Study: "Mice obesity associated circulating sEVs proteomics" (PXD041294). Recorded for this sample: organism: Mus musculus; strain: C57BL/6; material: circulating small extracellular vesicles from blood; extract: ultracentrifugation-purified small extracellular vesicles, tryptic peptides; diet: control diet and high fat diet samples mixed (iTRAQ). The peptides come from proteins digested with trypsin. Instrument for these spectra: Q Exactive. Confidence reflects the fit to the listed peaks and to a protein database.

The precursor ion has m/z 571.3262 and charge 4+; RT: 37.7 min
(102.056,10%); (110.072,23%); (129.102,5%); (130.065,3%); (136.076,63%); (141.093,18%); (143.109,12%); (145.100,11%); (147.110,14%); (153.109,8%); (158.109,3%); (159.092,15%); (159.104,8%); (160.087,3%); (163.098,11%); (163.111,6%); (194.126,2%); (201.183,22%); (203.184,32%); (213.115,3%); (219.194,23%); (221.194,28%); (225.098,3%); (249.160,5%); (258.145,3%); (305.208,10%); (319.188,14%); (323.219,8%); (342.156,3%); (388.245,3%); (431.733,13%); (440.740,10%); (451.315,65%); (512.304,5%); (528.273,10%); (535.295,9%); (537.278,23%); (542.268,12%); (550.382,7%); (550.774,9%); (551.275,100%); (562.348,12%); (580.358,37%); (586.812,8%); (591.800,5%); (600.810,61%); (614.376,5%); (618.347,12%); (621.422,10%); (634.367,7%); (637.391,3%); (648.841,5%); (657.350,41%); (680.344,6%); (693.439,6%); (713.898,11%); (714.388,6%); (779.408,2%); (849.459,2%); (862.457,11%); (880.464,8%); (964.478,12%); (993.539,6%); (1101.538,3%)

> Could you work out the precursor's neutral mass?
(m/z − 1.00728) × 4 = 2281.276 Da.

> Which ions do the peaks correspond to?
102.056 → E immonium
110.072 → H immonium
136.076 → Y immonium
305.208 → whole tag
451.315 → y1
535.295 → b2
542.268 → b7-H2O(2+)
551.275 → b7(2+)
562.348 → y2-H2O
580.358 → y2
591.800 → b8-H2O(2+)
600.810 → b8(2+)
634.367 → b3
648.841 → b9-NH3(2+)
657.350 → b9(2+)
693.439 → y3
713.898 → b10(2+)
849.459 → b5
964.478 → b6
1101.538 → b7

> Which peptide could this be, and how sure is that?
[+304.2054]-TEVNTN[+0.9840]HVLIYIEK[+304.2054] [highly likely]; or [+304.2054]-TEVN[+0.9840]TNHVLIYIEK[+304.2054] [less likely]
The doubt is over which residue is modified.

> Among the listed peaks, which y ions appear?
y1, y2 and y3.

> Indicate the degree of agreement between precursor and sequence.
The calculated value is m/z 571.3268, and the resulting error is -1.0 ppm.

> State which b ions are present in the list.
b2, b3, b5, b6, b7, b8, b9 and b10.

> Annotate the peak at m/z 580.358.
The ion y2 accounts for m/z 580.358: the last 2 residues (EK), charge 1+.